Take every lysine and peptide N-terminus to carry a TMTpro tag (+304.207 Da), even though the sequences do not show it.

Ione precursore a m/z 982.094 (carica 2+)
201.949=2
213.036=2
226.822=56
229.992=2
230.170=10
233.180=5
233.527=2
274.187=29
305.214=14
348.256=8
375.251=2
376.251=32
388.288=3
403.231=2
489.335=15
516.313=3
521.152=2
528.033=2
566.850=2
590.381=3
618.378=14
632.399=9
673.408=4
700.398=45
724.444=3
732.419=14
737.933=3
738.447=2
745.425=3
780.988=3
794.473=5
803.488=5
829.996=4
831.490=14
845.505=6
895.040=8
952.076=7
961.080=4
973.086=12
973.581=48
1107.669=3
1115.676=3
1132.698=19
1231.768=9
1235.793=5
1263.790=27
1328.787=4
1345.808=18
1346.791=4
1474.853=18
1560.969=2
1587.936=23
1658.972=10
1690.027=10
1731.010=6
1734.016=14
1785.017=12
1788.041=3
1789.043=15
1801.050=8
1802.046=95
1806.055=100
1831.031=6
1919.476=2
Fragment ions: 274.187 -> y2, 403.231 -> y3, 516.313 -> y4, 700.398 -> y6, 1132.698 -> y7, 566.850 -> y7++, 1231.768 -> y8, 1345.808 -> y9, 673.408 -> y9++, 1474.853 -> y10, 737.933 -> y10++, 1587.936 -> y11, 794.473 -> y11++, 376.251 -> b1, 489.335 -> b2, 618.378 -> b3, 732.419 -> b4, 831.490 -> b5, 1263.790 -> b6, 632.399 -> b6++, 724.444 -> b8++, 1560.969 -> b9, 780.988 -> b9++, 845.505 -> b10++, 895.040 -> b11++, 1115.676 -> y7-NH3, 1328.787 -> y9-NH3, 348.256 -> a1, 590.381 -> a3, 803.488 -> a5, 1235.793 -> a6, 973.086 -> precursor-H2O++, 973.581 -> precursor-NH3++, 305.214 -> cleaved tag
Candidate: ALENVKPSIEVR
Estimated confidence: 0.99
Chemical formula: C75[13C]14H153N19[15N]4O25
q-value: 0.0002
Source protein: Small ribosomal subunit protein uS7 (rpsG, Q6MJ12)
Residues: 66-77
Taxon: Bdellovibrio bacteriovorus
Residues whose order the peaks leave open: P7-S8

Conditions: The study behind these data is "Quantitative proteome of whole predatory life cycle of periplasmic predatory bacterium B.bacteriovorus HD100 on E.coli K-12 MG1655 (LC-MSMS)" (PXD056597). Organism of origin: Bdellovibrio bacteriovorus HD100. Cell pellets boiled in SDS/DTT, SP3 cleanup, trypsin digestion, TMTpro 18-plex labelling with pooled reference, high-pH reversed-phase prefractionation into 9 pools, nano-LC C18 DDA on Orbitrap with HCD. The sample: strain: HD100 and K-12 MG1655; material: cell pellet; genotype: wild type; medium: Ca/HEPES buffer. The peptides come from proteins digested with trypsin. The mass spectrometer was Orbitrap Fusion Lumos.